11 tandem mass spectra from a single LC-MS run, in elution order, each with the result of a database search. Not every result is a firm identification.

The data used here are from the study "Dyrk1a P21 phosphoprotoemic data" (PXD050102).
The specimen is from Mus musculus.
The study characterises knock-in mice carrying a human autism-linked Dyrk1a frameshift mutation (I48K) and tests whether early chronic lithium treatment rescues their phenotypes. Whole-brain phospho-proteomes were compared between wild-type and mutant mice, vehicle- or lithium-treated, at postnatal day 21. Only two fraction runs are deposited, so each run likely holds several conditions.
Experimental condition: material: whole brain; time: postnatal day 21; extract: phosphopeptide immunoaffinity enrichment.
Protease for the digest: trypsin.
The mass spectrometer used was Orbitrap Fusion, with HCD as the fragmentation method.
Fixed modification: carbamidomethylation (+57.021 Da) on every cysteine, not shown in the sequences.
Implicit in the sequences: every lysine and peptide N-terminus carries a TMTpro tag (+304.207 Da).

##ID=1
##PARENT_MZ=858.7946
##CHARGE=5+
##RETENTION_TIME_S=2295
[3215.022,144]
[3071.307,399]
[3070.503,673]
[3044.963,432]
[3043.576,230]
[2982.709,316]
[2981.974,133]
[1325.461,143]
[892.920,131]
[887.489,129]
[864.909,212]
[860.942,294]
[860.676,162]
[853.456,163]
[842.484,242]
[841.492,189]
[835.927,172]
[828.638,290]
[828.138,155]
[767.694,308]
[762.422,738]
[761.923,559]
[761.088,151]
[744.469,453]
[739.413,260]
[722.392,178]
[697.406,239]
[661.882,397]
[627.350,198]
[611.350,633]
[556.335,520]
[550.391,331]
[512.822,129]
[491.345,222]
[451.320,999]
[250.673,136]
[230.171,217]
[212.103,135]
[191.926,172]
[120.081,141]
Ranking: unidentified

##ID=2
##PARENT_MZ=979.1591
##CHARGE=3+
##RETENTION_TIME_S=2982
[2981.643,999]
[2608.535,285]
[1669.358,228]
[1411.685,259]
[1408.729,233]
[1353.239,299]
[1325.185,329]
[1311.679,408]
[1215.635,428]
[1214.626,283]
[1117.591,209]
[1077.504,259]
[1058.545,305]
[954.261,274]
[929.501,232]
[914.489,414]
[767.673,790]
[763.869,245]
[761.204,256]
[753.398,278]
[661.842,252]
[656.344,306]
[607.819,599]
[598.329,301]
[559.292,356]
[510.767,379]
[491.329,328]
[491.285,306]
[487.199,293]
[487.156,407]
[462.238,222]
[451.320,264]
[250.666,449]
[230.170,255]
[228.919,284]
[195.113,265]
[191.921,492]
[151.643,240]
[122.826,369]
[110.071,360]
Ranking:
#1 ARS(ph)SYGAPPSAPPPPPPPPPQGGSQR at M+1 [0.90]
Modifications: phosphorylation on S3; Intensity explained: 31%; Residues the ladder does not order: A1-A7, P8-A11, P18-R26
Interpreted peaks: 462.238 y9 2+, 510.767 y10 2+, 559.292 y11 2+, 607.819 y12 2+, 656.344 y13 2+, 753.398 y15 2+, 763.869 b12 2+, 1077.504 b7, 1214.626 y12, 1215.635 y12 iso1, 1311.679 y13, 1408.729 y14, 1411.685 b11-H2O

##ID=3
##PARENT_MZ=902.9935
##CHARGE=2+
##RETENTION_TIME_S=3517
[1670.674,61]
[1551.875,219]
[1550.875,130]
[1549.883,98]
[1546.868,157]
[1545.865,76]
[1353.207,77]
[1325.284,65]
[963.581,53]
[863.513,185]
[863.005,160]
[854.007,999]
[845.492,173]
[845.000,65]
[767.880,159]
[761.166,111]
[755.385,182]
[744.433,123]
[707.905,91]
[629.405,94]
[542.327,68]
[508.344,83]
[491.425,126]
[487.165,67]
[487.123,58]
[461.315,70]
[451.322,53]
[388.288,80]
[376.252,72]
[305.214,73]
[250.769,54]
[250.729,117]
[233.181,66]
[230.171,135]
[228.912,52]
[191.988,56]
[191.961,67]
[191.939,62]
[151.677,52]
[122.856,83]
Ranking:
#1 RVS(ph)DVNLEGK [0.85]
Modifications: phosphorylation on S3; Mass error: -0.9 ppm; Intensity explained: 32%; Source protein: Protein unc-80 homolog (Unc80, Q8BLN6); Residues the ladder does not order: V2-D4, V5-E8
Interpreted peaks: 305.214 cleaved tag, 451.322 y1, 461.315 b1, 508.344 y2, 629.405 b3-H3PO4, 744.433 b4-H3PO4, 854.007 precursor-H3PO4 2+, 963.581 y6

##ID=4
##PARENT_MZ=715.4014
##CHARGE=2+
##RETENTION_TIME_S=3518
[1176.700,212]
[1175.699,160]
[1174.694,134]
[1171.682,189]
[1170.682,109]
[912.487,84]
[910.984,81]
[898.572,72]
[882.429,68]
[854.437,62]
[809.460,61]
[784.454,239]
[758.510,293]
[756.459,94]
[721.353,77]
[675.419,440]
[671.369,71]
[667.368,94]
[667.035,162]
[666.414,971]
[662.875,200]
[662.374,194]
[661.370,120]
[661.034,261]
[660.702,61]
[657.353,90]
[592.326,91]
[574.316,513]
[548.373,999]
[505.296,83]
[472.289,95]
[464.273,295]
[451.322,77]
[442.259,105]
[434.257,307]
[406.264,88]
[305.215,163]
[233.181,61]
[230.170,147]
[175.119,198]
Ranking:
#1 EAS(ph)PLPK [0.95]
Modifications: phosphorylation on S3; Mass error: +0.5 ppm; Intensity explained: 51%; Residues the ladder does not order: P4-L5
Interpreted peaks: 305.215 cleaved tag, 406.264 a1, 434.257 b1, 451.322 y1, 505.296 b2, 548.373 y2, 574.316 b3-H3PO4, 666.414 precursor-H3PO4 2+, 671.369 b4-H3PO4, 758.510 y4, 784.454 b5-H3PO4, 854.437 a5, 882.429 b5, 898.572 y6-H3PO4

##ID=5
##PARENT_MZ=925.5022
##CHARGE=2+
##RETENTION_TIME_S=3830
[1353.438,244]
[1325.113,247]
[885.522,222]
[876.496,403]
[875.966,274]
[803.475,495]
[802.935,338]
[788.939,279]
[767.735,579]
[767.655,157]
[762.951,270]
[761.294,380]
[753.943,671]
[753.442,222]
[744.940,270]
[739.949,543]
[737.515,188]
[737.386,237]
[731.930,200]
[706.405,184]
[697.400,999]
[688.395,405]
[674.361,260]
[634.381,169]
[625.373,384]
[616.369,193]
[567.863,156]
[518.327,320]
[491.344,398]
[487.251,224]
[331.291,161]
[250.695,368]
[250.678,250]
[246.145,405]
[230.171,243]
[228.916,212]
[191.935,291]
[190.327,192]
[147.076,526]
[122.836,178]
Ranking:
#1 KQTS(ph)VDSGIVQ [0.65]
#2 KQT(ph)SVDSGIVQ [0.25]
Localization is not certain.
Source protein: Dedicator of cytokinesis protein 1 (Dock1, Q8BUR4)
Interpreted peaks for the leading candidate: 147.076 y1, 246.145 y2, 567.863 b5-H3PO4 2+, 625.373 b6-H3PO4 2+, 674.361 b6 2+, 697.400 b8-H3PO4 2+, 737.386 b8-H2O 2+, 737.515 b1, 753.943 b9-H3PO4 2+, 802.935 b9 2+, 803.475 b10-H3PO4 2+

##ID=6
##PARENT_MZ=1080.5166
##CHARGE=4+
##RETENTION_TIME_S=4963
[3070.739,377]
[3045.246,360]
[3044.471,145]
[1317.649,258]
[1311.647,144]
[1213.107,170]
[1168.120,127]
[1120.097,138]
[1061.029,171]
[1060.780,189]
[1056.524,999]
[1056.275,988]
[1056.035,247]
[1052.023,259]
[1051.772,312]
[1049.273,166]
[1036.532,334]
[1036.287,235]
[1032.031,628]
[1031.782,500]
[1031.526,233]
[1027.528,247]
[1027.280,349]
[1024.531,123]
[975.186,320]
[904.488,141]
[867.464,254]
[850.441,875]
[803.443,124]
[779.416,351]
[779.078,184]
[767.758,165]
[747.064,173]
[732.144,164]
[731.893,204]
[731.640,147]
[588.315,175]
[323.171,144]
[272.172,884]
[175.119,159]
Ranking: not identified

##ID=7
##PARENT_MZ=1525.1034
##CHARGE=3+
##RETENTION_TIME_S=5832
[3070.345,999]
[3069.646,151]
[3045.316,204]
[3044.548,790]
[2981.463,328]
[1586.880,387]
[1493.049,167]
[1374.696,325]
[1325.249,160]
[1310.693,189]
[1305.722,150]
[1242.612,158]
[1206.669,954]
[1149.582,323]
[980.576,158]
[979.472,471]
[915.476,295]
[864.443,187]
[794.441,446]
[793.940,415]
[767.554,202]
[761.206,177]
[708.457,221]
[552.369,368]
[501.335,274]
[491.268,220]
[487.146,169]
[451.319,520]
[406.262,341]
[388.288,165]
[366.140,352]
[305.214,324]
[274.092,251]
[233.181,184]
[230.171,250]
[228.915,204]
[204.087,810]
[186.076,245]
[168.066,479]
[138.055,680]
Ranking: no reliable match

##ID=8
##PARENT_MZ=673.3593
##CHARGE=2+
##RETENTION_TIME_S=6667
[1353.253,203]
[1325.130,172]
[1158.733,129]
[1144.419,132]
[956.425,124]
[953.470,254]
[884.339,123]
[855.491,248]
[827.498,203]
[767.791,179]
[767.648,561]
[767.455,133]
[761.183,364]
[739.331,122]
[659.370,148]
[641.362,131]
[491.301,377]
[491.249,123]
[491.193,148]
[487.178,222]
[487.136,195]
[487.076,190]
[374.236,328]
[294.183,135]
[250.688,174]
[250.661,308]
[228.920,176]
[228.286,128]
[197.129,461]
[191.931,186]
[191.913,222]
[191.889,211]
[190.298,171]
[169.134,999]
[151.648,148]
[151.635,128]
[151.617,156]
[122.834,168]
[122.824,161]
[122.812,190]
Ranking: no reliable match

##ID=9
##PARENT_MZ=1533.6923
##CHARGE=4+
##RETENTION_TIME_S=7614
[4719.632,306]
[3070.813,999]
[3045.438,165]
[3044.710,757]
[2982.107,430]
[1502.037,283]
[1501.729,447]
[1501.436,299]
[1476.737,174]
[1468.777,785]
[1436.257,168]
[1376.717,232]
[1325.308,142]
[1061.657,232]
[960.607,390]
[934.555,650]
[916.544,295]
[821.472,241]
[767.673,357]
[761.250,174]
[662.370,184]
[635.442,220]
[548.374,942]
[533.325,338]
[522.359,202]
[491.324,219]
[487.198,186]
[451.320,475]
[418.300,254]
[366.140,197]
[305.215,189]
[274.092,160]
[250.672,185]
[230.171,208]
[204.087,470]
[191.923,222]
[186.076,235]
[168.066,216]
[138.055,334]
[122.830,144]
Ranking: none found

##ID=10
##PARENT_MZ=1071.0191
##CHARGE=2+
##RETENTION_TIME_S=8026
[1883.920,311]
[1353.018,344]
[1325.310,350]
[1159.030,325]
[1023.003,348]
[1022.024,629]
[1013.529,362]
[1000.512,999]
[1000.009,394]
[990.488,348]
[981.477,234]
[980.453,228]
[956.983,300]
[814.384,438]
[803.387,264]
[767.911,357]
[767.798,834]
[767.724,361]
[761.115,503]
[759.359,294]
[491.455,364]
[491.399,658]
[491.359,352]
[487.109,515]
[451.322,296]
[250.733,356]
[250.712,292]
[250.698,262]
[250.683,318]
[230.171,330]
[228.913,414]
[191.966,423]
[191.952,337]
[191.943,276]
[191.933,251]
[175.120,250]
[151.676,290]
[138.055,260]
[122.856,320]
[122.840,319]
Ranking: unidentified

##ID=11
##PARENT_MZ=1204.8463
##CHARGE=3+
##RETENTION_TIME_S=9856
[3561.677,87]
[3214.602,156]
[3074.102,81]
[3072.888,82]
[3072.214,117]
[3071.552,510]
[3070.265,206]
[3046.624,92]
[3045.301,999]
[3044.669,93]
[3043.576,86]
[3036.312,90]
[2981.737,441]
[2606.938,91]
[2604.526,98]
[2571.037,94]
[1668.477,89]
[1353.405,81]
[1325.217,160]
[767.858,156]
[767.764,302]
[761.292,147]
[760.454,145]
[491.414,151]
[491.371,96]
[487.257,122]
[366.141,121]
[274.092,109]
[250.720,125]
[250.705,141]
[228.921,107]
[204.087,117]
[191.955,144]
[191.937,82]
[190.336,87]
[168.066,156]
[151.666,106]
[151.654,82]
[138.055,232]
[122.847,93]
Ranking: no confident match